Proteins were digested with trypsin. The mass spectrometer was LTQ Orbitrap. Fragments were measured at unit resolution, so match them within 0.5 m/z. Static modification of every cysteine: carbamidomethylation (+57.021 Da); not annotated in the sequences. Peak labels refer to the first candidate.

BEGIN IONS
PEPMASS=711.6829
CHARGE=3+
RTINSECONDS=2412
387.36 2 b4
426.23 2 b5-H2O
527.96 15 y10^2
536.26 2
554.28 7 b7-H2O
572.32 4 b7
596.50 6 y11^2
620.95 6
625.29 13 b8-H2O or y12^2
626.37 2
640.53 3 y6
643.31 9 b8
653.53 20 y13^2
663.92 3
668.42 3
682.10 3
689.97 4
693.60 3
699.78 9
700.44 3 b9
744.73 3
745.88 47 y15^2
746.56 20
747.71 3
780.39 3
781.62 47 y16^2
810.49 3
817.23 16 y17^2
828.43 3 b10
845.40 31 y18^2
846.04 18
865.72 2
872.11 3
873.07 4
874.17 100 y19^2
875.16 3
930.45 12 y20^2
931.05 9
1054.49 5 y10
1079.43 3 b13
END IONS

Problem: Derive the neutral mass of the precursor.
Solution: 2132.027 Da, which is the difference m/z − 1.00728 multiplied by 3.

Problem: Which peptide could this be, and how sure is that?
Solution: GSELGGAAGQGGHPPGYTSLASR[Label:13C(6)]
Certainty: 99%